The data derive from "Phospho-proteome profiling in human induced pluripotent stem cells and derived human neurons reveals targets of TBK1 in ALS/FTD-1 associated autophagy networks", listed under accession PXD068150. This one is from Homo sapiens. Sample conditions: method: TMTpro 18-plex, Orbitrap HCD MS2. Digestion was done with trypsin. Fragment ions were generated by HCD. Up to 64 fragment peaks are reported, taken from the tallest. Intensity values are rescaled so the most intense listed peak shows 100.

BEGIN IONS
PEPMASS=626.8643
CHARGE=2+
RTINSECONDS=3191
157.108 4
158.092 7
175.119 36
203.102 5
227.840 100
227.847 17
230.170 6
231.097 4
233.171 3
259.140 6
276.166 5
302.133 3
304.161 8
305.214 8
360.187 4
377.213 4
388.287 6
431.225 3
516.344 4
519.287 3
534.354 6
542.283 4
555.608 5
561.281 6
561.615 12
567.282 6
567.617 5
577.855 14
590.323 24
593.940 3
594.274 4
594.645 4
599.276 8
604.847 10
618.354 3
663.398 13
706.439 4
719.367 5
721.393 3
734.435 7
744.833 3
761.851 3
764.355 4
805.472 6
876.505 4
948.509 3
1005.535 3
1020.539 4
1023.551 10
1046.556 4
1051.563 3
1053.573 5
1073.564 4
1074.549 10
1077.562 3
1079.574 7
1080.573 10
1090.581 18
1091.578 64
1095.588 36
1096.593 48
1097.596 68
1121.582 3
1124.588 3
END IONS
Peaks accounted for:
y1	175.12
y2	276.17
y3	377.21
y5	519.29
y6	590.32
y7	719.37
y7^2	360.19
b2	534.35
b3	663.40
b4	734.44
b5	805.47
b6	876.51
y1-H2O	157.11
y1-NH3	158.09
y2-NH3	259.14
y4-NH3	431.23
b2-H2O	516.34
a4	706.44
whole tag	305.21
Candidate peptides:
- K[TMTpro]TEAAATTR	toss-up, 50%
- [TMTpro]-KTEAAATTR	toss-up, 40%
The peaks do not settle the modification site.
Protein: Microtubule-associated protein 4 (MAP4, P27816)
Location: 959-967